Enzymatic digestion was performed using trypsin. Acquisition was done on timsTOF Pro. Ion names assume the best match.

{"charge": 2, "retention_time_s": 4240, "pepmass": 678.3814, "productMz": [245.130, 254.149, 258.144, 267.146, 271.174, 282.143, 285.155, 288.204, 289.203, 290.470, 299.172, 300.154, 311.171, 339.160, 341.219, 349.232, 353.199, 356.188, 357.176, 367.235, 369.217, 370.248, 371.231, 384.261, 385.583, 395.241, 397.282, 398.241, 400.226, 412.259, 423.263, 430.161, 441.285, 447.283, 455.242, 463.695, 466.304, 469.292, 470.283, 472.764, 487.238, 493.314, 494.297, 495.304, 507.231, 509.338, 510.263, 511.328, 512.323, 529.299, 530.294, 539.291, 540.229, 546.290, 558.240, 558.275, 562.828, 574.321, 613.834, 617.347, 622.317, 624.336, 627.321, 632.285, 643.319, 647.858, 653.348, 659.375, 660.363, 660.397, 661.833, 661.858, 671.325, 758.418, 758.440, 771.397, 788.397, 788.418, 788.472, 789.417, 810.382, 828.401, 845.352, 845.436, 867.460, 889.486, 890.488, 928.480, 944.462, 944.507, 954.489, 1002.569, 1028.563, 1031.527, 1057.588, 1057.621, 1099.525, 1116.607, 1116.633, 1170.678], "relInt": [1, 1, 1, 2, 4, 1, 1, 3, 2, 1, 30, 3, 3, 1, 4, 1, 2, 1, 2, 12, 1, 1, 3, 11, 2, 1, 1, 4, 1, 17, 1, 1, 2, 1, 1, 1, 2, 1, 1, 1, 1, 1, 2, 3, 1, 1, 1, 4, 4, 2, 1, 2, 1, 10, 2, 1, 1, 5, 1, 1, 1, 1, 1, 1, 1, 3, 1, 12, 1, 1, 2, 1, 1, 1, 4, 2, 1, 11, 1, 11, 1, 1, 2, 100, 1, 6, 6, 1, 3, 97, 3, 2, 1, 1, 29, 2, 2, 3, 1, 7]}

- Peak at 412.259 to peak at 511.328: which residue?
  The match is valine (V): gap 99.069, residue mass 99.068.

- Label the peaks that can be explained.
  y2 +LR	288.204
y4 +EE	546.290
y5 +I	659.375
y6 +E	788.418
y7 +G	845.436
y8 +V	944.507
y9 +I	1057.588
y9++	529.299
y10 +L	1170.678
b3 +ANL	299.172
b4 +I	412.259
b5 +V	511.328
y6-NH3	771.397
b3-NH3	282.143
b5-H2O	493.314
b5-NH3	494.297
a3	271.174
a4	384.261
GEI internal	300.154
NLI internal	341.219
y6 isotope	789.417

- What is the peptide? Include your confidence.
    ANLIVGEIEELR - firm
Probable second peptide in the scan: LQNIMAIANELK (2+, m/z 679.38): y5 574.321, y7 758.440, y8 889.486, y9 1002.569, y10 1116.607